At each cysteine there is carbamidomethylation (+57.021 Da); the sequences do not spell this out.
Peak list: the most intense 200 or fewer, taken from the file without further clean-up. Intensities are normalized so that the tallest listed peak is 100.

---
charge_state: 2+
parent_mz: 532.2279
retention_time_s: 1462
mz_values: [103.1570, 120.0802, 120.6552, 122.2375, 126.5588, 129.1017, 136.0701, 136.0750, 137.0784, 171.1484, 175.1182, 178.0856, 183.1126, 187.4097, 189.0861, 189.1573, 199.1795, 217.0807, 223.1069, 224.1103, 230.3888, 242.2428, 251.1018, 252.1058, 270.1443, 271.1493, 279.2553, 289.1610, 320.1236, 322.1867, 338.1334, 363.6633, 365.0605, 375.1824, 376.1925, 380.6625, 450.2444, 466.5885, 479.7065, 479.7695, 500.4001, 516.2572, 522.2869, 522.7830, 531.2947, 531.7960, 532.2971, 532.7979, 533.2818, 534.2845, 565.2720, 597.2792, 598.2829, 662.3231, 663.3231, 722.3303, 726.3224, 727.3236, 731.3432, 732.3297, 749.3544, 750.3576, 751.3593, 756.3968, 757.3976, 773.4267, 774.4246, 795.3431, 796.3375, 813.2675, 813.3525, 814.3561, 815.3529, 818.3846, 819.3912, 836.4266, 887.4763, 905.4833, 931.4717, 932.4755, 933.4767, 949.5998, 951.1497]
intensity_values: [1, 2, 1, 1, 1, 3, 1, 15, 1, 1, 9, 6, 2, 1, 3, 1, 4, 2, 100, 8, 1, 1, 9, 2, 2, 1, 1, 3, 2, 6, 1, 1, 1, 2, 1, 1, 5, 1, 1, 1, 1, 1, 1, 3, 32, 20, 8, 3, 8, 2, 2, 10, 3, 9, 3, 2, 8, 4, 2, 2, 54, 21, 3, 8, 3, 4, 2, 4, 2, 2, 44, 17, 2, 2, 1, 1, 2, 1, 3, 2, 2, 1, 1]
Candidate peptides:
1. SYSEM(+15.99)QFR (0.99)
Backbone bonds with an ion: 6 of 7
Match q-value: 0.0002
From protein: TonB-dependent receptor (Fjoh_4785, A5FAJ0)
Organism: Flavobacterium johnsoniae
Order not shown by the fragments: S1-Y2
Interpreted peaks: 120.0802 -> immonium F | 136.0750 -> immonium Y | 137.0784 -> immonium Y 13C | 175.1182 -> y1 | 189.0861 -> internal SE-28 | 217.0807 -> internal SE | 223.1069 -> a2 | 224.1103 -> a2 13C | 251.1018 -> b2 | 252.1058 -> b2 13C | 320.1236 -> b3-18 | 322.1867 -> y2 | 338.1334 -> b3 | 363.6633 -> y5^2 | 450.2444 -> y3 | 479.7065 -> y7-18^2 | 533.2818 -> y4-64 | 534.2845 -> y4-64 13C | 597.2792 -> y4 | 598.2829 -> y4 13C | 662.3231 -> y5-64 | 663.3231 -> y5-64 13C | 726.3224 -> y5 | 727.3236 -> y5 13C | 749.3544 -> y6-64 | 750.3576 -> y6-64 13C | 751.3593 -> y6-64 13C2 | 795.3431 -> y6-18 | 813.3525 -> y6 | 814.3561 -> y6 13C | 815.3529 -> y6 13C2

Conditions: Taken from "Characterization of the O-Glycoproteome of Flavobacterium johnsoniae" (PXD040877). This sample is of Flavobacterium johnsoniae UW101 origin. The sample: strain: UW101; extract: SDS-PAGE gel bands, trypsin digest. Protease: trypsin. Measurements were performed with Orbitrap Fusion Lumos as the instrument.